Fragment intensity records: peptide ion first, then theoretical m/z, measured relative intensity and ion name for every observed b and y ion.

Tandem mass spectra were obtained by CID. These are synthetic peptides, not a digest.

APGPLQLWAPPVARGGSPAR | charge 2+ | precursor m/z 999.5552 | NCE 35
436.255	20	b5
484.275	10	y10++
487.262	20	y5
532.802	20	y11++
544.284	130	y6
564.314	30	b6
568.320	10	y12++
661.360	20	y13++
677.398	50	b7
700.385	20	y7
717.902	30	y14++
727.917	30	b14++
756.428	20	b15++
771.422	50	y8
781.931	40	y15++
784.938	20	b16++
828.454	30	b17++
838.473	20	y16++
863.477	180	b8
870.490	20	y9
876.981	20	b18++
887.000	240	y17++
912.499	60	b19++
915.510	999	y18++
934.515	220	b9
964.037	130	y19++
967.543	909	y10
1031.567	20	b10
1064.596	160	y11
1135.633	70	y12
1227.688	20	b12
1298.726	10	b13
1321.712	70	y13
1434.796	20	y14
1454.827	140	b14
1511.848	20	b15
1568.870	10	b16
1655.902	40	b17
1823.991	50	b19

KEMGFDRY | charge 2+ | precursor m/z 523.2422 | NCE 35
182.081	30	y1
223.607	10	b4++
258.145	60	b2
338.182	290	y2
389.185	60	b3
394.673	20	y6++
432.705	200	b7++
446.207	20	b4
453.209	80	y3
593.275	30	b5
600.278	80	y4
657.299	390	y5
708.302	190	b6
788.340	999	y6
864.403	10	b7
917.382	919	y7

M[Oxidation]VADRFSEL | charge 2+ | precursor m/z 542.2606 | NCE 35
247.111	80	b2
261.145	30	y2
318.148	40	b3
348.177	40	y3
368.676	30	b6++
383.690	100	y6++
412.192	50	b7++
419.209	70	y7++
433.175	160	b4
468.743	300	y8++
476.713	999	b8++
495.245	60	y4
589.276	50	b5
651.346	30	y5
736.345	90	b6
766.373	80	y6
823.377	220	b7
837.410	260	y7
936.479	30	y8
952.419	110	b8

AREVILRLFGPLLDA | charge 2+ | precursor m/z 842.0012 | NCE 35
357.188	20	b3
528.303	20	y5
569.341	20	b5
578.353	20	b10++
614.377	10	y11++
626.880	20	b11++
682.425	50	b6
683.422	60	b12++
728.432	50	y13++
732.393	40	y7
739.964	110	b13++
797.477	999	b14++
806.483	210	y14++
1001.578	20	y9
1114.662	30	y10
1227.746	20	y11
1326.814	30	y12
1455.857	30	y13

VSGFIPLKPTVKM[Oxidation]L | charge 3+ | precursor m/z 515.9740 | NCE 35
187.108	85	b2
279.137	21	y2
352.704	42	y6++
391.198	32	b4
416.752	11	y7++
504.282	106	b5
521.820	85	y9++
578.362	234	y10++
651.896	85	y11++
680.407	914	y12++
704.401	74	y6
714.419	74	b7
723.923	999	y13++
1042.633	21	y9